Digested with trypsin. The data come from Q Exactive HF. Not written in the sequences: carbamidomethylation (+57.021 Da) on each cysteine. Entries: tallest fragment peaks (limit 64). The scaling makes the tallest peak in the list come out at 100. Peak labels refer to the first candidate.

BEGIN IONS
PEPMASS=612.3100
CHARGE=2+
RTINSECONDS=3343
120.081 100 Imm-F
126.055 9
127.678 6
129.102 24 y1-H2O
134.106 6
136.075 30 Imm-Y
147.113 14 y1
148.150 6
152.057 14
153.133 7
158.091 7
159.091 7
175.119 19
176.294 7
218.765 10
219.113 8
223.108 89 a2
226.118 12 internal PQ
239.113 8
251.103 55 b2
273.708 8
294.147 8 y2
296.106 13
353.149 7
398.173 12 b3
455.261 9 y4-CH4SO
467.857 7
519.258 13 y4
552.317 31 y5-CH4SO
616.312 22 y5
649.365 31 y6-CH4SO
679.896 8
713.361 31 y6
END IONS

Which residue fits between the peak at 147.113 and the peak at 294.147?
The separation is 147.034, consistent with methionine (M) with oxidation at residue mass 147.035.

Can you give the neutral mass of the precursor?
Take the m/z, subtract 1.00728, multiply what remains by 2, and you get 1222.605 Da.

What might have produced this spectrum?
SYFIPPPQM[Oxidation]K (0.99)

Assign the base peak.
Ion: Imm-F. m/z: 120.081. Corresponds to the immonium ion of phenylalanine.

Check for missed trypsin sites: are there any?
Missed cleavages: none.

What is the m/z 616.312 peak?
m/z 616.312 = y5; the last 5 residues (PPQMK), charge 1+.

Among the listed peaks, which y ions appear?
y1, y2, y4, y5 and y6.